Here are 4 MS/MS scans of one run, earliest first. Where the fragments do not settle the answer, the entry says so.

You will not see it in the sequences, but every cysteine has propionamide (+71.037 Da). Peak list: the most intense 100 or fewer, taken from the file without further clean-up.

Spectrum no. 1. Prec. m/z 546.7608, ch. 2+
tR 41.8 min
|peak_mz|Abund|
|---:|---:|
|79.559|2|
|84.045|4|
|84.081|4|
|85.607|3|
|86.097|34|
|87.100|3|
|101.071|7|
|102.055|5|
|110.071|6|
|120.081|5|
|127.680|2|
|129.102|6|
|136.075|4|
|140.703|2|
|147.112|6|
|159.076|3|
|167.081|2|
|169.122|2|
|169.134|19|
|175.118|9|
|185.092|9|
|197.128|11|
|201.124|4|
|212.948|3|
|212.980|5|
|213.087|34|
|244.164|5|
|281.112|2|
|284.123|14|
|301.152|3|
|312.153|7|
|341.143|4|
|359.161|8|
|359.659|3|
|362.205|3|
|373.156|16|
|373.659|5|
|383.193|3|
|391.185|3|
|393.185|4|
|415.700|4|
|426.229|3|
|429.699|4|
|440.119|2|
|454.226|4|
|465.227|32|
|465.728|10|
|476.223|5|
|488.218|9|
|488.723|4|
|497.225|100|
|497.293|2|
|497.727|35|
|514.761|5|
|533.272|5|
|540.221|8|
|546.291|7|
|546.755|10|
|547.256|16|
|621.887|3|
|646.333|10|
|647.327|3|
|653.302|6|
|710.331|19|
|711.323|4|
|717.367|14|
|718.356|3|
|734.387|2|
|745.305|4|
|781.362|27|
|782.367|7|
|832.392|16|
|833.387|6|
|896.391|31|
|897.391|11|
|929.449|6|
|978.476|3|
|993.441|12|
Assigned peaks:
y1	175.12
y2	393.19
y3	540.22
y4	653.30
y5	710.33
y6	781.36
y6(2+)	391.19
y7	896.39
y8	993.44
y8(2+)	497.23
b2	197.13
b3	312.15
b4	383.19
y3-CH4SO	476.22
y5-CH4SO	646.33
y6-CH4SO	717.37
y7-CH4SO	832.39
y8-CH4SO	929.45
y8-CH4SO(2+)	465.23
y8-H2O(2+)	488.22
a2	169.13
prec-CH4SO(2+)	514.76
prec(2+)	546.76
internal PD-CO	185.09
internal PD	213.09
internal PDA	284.12
internal PDAG	341.14
internal PDAGL	454.23
immonium L/I	86.10
immonium L/I 13C	87.10
y8-CH4SO(2+) 13C	465.73
y8-H2O(2+) 13C	488.72
y8(2+) 13C	497.73
y6 13C	782.37
y7 13C	897.39
Best match: VPDAGLM[Oxidation]W[Dioxidation]R
Certainty: 90%
Mass error: +0.1 ppm
Bond coverage: 8 of 8
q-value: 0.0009
Taxon: Bos taurus
Precursor neutral mass: 1091.507 Da

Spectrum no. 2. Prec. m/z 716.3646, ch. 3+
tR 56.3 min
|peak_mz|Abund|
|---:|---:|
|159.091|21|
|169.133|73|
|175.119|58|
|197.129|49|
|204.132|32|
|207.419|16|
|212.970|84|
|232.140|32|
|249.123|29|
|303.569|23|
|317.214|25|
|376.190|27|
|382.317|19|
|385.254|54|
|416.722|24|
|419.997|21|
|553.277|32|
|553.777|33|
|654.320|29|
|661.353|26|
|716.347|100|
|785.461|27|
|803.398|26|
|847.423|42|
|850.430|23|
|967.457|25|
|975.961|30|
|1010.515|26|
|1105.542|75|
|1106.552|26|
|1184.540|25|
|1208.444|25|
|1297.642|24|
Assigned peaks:
y2	204.13
y3	317.21
y6	661.35
y7	847.42
y10	1184.54
y11	1297.64
y18(2+)	975.96
b2	197.13
b8(2+)	376.19
b9	850.43
y18-NH3(2+)	967.46
b9-H2O(2+)	416.72
a2	169.13
immonium W	159.09
Best match: PVTGSAHTVLSSYWSEQLGK
Certainty: 90%
Mass error: +1.2 ppm
Bond coverage: 8 of 19
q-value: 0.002
Taxon: Bos taurus
Precursor neutral mass: 2146.072 Da
Peptide ends: one end was not made by the enzyme

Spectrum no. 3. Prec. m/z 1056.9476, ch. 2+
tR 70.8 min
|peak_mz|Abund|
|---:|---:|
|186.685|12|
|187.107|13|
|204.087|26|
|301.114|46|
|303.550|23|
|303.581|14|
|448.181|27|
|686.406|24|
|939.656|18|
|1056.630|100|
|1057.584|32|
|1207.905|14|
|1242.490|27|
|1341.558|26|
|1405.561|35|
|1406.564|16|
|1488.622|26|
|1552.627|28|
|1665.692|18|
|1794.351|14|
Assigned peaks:
y10	1242.49
y11	1405.56
y12	1552.63
y13	1665.69
b3	301.11
b4	448.18
y11-CH4SO	1341.56
y12-CH4SO	1488.62
internal VS	187.11
y11 13C	1406.56
Best match: GDQFLFYEDW[Dioxidation]GENM[Oxidation]VSK
Certainty: 35%
Precursor neutral mass: 2111.881 Da

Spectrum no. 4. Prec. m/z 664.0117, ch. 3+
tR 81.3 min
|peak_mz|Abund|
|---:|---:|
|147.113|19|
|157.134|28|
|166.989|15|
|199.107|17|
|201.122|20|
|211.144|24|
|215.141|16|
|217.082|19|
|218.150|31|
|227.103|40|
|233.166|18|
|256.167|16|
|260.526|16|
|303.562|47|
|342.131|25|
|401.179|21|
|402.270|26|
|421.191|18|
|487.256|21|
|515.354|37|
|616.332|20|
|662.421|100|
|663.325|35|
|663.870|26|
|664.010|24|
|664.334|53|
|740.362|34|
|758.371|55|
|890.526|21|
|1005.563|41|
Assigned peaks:
y1	147.11
y2	218.15
y4	402.27
y5	515.35
y8	890.53
y9	1005.56
y11(2+)	616.33
b7	758.37
y2-NH3	201.12
b4-H2O	401.18
b7-H2O	740.36
internal EP-CO	199.11
internal PL	211.14
internal EP	227.10
internal AIA	256.17
internal PED	342.13
internal FPLE	487.26
Best match: SPSFPLEPEDEVFLAIAK with an M+1 precursor
Certainty: 90%
Bond coverage: 7 of 17
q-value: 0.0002
Taxon: Bos taurus
Precursor neutral mass: 1989.013 Da (M+1 peak)

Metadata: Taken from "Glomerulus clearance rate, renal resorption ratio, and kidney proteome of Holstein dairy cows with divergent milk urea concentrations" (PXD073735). Species sampled: Bos taurus. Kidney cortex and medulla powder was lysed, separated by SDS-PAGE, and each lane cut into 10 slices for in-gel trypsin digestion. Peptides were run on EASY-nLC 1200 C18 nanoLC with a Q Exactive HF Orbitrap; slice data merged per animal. Recorded for this sample: strain: German Holstein; material: kidney cortex and medulla; medium: total mixed ration, 15% crude protein. The digesting enzyme was trypsin. For these measurements the instrument was Q Exactive HF.